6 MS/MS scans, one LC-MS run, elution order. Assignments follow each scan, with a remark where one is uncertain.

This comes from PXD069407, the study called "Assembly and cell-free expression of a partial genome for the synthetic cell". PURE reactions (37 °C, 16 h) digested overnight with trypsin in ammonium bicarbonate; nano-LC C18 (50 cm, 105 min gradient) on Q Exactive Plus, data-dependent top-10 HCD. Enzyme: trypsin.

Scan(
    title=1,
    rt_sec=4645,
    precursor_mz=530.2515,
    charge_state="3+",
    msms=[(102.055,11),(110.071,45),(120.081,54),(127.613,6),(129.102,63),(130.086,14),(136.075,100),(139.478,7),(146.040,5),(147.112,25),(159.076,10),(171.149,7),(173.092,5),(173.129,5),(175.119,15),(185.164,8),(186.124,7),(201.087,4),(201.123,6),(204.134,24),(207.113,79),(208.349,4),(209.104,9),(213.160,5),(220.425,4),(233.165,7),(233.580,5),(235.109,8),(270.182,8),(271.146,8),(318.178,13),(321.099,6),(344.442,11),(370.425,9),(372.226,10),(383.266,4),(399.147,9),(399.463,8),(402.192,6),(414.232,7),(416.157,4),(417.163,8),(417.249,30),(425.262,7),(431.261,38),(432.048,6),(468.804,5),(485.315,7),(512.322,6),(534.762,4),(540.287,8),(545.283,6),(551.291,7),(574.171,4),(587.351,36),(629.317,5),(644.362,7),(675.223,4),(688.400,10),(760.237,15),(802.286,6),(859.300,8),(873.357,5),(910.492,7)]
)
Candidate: AYEDAETVTGVINGK with a sodium ion in place of a proton (+21.982 Da) (unlocalised)
Certainty: strong, 90%
Protein match: Small ribosomal subunit protein bS1 (rpsA, P0AG69); Residues: 101-115
Identified fragments: 102.055 [immonium E] | 129.102 [y1-H2O] | 130.086 [y1-NH3] | 136.075 [immonium Y] | 147.112 [y1] | 159.076 [int. TG] | 173.129 [int. TV-CO] | 185.164 [int. VI-CO] | 186.124 [y2-H2O] | 201.123 [int. TV] | 204.134 [y2] | 207.113 [a2] | 213.160 [int. VI] | 235.109 [b2] | 270.182 [int. GVI] | 318.178 [y3] | 414.232 [y4-NH3] | 431.261 [y4] | 587.351 [y6] | 688.400 [y7] | 802.286 [b7]

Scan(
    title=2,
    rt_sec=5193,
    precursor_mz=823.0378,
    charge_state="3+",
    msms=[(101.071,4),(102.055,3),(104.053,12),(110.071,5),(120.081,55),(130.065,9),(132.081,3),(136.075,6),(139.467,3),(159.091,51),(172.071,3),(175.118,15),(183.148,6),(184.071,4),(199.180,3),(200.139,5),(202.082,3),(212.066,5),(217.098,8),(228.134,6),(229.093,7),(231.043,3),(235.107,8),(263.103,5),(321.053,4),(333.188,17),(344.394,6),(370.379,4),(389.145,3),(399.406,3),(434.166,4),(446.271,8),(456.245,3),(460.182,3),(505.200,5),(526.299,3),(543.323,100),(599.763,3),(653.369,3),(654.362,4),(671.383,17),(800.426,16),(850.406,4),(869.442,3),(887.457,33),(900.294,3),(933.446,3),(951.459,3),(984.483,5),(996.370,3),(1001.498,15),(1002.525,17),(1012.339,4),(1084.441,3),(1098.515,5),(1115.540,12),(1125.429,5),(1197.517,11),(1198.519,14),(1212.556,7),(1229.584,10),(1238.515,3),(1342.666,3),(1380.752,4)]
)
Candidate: FDGNAC[Glutathione]VLLNNNSEQPIGTR
Certainty: strong, 90%
Modifications: glutathionylation on C6; Elemental formula: C100H159N31O38S2; Monoisotopic mass: 2466.0904 Da; Precursor mass error: +0.5 ppm; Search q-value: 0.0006; Protein match: Large ribosomal subunit protein uL14 (rplN, P0ADY5); Residues: 79-98; Order not fixed by the main ion series: F1-D2, G3-N4, C6-V7, G18-T19
Identified fragments: 101.071 [immonium Q] | 102.055 [immonium E] | 120.081 [immonium F] | 172.071 [int. GN] | 175.118 [y1] | 184.071 [int. NS-H2O] | 200.139 [int. LN-CO] | 202.082 [int. NS] | 228.134 [int. LN] | 229.093 [int. NN] | 235.107 [a2] | 263.103 [b2] | 333.188 [y3] | 434.166 [b4] | 446.271 [y4] | 505.200 [b5] | 526.299 [y5-NH3] | 543.323 [y5] | 653.369 [y6-H2O] | 671.383 [y6] | 800.426 [y7] | 869.442 [y8-H2O] | 887.457 [y8] | 1001.498 [y9] | 1012.339 [b7] | 1098.515 [y10-NH3] | 1115.540 [y10] | 1125.429 [b8] | 1212.556 [y11-NH3] | 1229.584 [y11] | 1238.515 [b9] | 1342.666 [y12]

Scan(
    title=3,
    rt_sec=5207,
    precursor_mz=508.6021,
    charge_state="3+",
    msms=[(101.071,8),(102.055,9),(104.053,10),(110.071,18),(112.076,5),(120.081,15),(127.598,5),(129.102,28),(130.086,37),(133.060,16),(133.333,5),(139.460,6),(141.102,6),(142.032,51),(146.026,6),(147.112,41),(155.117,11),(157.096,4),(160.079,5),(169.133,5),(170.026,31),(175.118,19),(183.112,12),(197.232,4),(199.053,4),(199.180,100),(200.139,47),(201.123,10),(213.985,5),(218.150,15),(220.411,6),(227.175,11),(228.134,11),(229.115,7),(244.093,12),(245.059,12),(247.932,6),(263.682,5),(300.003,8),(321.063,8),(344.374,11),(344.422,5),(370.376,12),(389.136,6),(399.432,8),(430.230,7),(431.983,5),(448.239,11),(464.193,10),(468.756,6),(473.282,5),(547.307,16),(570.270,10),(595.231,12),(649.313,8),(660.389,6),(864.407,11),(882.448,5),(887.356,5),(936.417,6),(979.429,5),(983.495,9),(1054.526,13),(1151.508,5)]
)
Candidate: LIDQATAEIVETAK with a sodium ion in place of a proton (+21.982 Da) (unlocalised)
Certainty: strong, 90%
Protein match: Small ribosomal subunit protein uS10 (rpsJ, P0A7R7); Residues: 17-30
Identified fragments: 101.071 [immonium Q] | 102.055 [immonium E] | 129.102 [y1-H2O] | 130.086 [y1-NH3] | 147.112 [y1] | 199.180 [a2] | 200.139 [y2-H2O] | 201.123 [y2-NH3] | 218.150 [y2] | 227.175 [b2] | 430.230 [y4-H2O] | 448.239 [y4] | 547.307 [y5] | 649.313 [y12²⁺] | 660.389 [y6] | 864.407 [b8] | 882.448 [y8] | 983.495 [y9] | 1054.526 [y10]

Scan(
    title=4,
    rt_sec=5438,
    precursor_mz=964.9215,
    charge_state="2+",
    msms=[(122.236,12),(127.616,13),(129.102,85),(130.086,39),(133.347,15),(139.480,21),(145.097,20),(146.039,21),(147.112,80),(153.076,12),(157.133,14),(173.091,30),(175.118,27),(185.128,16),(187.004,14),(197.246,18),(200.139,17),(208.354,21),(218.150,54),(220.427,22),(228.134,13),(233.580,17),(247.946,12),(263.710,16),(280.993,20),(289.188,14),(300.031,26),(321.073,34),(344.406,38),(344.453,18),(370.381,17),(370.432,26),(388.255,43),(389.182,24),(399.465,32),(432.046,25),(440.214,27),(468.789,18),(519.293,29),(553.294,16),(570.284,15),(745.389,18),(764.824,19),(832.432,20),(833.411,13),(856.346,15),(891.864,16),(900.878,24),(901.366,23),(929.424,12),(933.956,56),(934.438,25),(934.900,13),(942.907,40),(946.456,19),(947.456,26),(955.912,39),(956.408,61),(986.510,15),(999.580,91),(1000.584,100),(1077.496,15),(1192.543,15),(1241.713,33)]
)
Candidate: ATIDGLENMNSPEMVAAK, carrying a calcium ion in place of two protons (+37.947 Da) at an undetermined site
Certainty: strong, 90%
Protein match: Small ribosomal subunit protein uS5 (rpsE, P0A7W3); Residues: 139-156
Identified fragments: 129.102 [y1-H2O] | 130.086 [y1-NH3] | 145.097 [a2] | 147.112 [y1] | 173.091 [b2] | 200.139 [y2-H2O] | 218.150 [y2] | 289.188 [y3] | 388.255 [y4] | 440.214 [b5-H2O] | 519.293 [y5] | 553.294 [b6-H2O] | 745.389 [y7] | 764.824 [y14²⁺] | 832.432 [y8] | 929.424 [y9-NH3] | 946.456 [y9] | 955.912 [parent-H2O²⁺] | 956.408 [parent-NH3²⁺] | 1077.496 [y10]

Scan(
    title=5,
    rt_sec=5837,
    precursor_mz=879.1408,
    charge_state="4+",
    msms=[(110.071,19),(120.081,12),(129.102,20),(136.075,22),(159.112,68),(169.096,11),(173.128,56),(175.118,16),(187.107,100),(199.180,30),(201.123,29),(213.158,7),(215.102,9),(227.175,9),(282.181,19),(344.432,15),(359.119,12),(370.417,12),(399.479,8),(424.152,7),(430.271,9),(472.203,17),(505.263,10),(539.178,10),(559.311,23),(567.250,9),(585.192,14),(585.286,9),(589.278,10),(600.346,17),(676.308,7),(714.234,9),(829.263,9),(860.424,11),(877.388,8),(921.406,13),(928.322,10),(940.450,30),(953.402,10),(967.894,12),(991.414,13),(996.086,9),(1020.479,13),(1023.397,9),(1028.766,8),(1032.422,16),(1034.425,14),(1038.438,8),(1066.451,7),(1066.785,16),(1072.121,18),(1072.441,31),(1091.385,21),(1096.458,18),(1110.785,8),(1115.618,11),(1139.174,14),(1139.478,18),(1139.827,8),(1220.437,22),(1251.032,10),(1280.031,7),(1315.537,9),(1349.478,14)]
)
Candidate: VSILDENIAHDDKPGLYFHEEYVDMC[Glutathione]R
Certainty: strong, 90%
Modifications: glutathionylation on C26; Elemental formula: C151H225N39O52S3; Monoisotopic mass: 3512.5323 Da; Precursor mass error: +0.5 ppm; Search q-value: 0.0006; Protein match: Threonine--tRNA ligase (thrS, Q8XE27); Residues: 157-183; Order not fixed by the main ion series: V1-S2, E6-I8, H10-D12, P14-H19, M25-C26
Identified fragments: 110.071 [immonium H] | 120.081 [immonium F] | 136.075 [immonium Y] | 159.112 [a2] | 169.096 [b2-H2O] | 173.128 [int. SI-CO] | 175.118 [y1] | 187.107 [b2] | 199.180 [int. IL-CO] | 201.123 [int. SI] | 215.102 [int. VD] | 227.175 [int. IL] | 282.181 [b3-H2O] | 359.119 [int. DEN] | 472.203 [int. LDEN] | 714.234 [y3] | 829.263 [y4] | 928.322 [y5] | 996.086 [y22³⁺] | 1023.397 [y14-H2O²⁺] | 1032.422 [y14²⁺] | 1034.425 [y23³⁺] | 1072.121 [y24³⁺] | 1091.385 [y6] | 1096.458 [y15²⁺] | 1220.437 [y7] | 1280.031 [y18²⁺] | 1315.537 [y19²⁺] | 1349.478 [y8]

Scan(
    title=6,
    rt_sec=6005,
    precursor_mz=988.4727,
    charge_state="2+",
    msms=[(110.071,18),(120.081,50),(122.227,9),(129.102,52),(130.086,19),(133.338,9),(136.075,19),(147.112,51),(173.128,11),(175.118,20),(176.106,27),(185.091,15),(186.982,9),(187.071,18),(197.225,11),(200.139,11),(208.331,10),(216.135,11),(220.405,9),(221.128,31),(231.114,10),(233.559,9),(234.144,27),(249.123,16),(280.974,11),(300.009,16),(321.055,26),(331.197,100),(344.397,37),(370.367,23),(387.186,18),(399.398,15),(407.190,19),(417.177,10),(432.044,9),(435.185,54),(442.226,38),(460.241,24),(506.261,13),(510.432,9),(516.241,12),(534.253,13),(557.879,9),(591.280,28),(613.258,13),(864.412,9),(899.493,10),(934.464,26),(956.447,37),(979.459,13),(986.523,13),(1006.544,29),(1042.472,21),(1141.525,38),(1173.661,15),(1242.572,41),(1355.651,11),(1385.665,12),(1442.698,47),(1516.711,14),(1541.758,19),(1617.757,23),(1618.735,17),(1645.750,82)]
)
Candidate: no confident match